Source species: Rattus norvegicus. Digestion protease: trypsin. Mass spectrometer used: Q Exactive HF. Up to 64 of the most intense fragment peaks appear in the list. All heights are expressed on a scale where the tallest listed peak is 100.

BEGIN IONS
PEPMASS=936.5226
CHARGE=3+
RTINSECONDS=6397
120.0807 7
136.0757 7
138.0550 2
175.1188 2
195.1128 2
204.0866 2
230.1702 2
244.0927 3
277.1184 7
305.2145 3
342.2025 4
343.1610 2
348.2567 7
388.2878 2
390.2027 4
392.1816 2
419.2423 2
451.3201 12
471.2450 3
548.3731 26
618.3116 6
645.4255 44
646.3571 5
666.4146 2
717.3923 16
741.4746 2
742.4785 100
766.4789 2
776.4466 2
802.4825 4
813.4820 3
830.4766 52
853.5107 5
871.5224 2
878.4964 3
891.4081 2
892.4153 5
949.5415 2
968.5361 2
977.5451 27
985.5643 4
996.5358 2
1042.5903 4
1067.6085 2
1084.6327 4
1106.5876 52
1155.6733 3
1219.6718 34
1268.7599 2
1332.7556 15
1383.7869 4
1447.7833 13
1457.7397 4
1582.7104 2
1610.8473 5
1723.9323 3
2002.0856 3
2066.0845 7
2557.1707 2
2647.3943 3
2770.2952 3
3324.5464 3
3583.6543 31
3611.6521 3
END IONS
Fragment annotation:
451.3201  y1+
548.3731  y2+
645.4255  y3+
742.4785  y4+
871.5224  y5+
985.5643  y6+
1084.6327  y7+
646.3571  b3+
717.3923  b4+
830.4766  b5+
977.5451  b6+
1106.5876  b7+
1219.6718  b8+
1332.7556  b9+
1447.7833  b10+
1610.8473  b11+
1723.9323  b12+
2066.0845  b15+
853.5107  y5-H2O+
968.5361  y6-NH3+
1067.6085  y7-NH3+
766.4789  b5-CH4SO+
1042.5903  b7-CH4SO+
1155.6733  b8-CH4SO+
1268.7599  b9-CH4SO+
1383.7869  b10-CH4SO+
2002.0856  b15-CH4SO+
802.4825  a5+
195.1128  internal PP
244.0927  internal NE
277.1184  internal FE
342.2025  internal LLD
343.1610  internal VNE
390.2027  internal IFE
392.1816  internal LDY
471.2450  internal ELLD
120.0807  immonium F
136.0757  immonium Y
305.2145  cleaved tag
Best match: (tmtpro)-PPM(ox)AIFELLDYIVNEPPPK(tmtpro), probability 0.70 or (tmtpro)-P(ox)PMAIFELLDYIVNEPPPK(tmtpro), probability 0.15 or (tmtpro)-PP(ox)MAIFELLDYIVNEPPPK(tmtpro), probability 0.15
Protein match: Dual specificity mitogen-activated protein kinase kinase 1 (Map2k1, Q01986)
Protein's organism: Rattus norvegicus